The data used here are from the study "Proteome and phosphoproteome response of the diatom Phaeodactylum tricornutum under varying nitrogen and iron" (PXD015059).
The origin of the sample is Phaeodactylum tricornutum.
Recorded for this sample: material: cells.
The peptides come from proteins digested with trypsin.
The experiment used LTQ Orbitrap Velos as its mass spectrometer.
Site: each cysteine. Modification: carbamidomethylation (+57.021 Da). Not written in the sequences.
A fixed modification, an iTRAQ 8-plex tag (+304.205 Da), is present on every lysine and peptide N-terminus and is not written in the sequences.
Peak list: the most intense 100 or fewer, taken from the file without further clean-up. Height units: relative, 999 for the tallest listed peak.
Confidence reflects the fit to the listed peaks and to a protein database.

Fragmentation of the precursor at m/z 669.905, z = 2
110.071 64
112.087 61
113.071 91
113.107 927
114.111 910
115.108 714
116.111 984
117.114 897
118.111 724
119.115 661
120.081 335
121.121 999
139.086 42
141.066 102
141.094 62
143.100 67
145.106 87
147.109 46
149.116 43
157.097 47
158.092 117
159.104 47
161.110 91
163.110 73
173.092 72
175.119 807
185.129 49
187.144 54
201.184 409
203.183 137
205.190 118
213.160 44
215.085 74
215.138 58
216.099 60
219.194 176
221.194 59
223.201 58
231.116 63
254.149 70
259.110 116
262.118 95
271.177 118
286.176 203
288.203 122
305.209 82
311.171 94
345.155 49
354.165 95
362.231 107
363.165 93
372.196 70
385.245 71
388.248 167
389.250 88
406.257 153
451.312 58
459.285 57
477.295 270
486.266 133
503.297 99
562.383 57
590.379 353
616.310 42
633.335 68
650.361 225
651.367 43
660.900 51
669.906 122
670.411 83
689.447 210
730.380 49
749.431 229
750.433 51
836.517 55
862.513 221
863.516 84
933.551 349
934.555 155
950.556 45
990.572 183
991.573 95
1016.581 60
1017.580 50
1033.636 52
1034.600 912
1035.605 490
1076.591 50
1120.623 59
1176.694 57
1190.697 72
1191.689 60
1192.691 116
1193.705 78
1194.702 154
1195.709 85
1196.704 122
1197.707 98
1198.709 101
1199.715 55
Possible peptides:
1) TALVFNTLR 0.99
Modifications: only the fixed ones
Chemical formula: C54[13C]7H103N16[15N]O16
From protein: TOG domain-containing protein (PHATRDRAFT_49748, B7GBS0)
Order not shown by the fragments: none
Annotation: 121.121 reporter ion, 116.111 reporter ion, 113.107 reporter ion, 114.111 reporter ion, 117.114 reporter ion, 175.119 y1, 118.111 reporter ion, 115.108 reporter ion, 119.115 reporter ion, 590.379 b3, 933.551 y8, 477.295 b2, 749.431 y6, 650.361 y5, 862.513 y7, 689.447 b4, 934.555 y8 isotope, 406.257 b1, 486.266 y4-NH3, 669.906 precursor++, 288.203 y2, 271.177 y2-NH3, 158.092 y1-NH3, 503.297 y4, 262.118 int. FN, 363.165 int. FNT, 863.516 y7 isotope, 670.411 precursor++ isotope, 633.335 y5-NH3, 112.087 imm R-NH3, 216.099 int. NT, 215.138 int. TL, 562.383 a3, 459.285 b2-H2O, 836.517 b5, 187.144 int. TL-CO, 750.433 y6 isotope, 660.900 precursor-H2O++, 185.129 int. AL, 345.155 int. FNT-H2O, 950.556 b6, 213.160 int. LV, 651.367 y5 isotope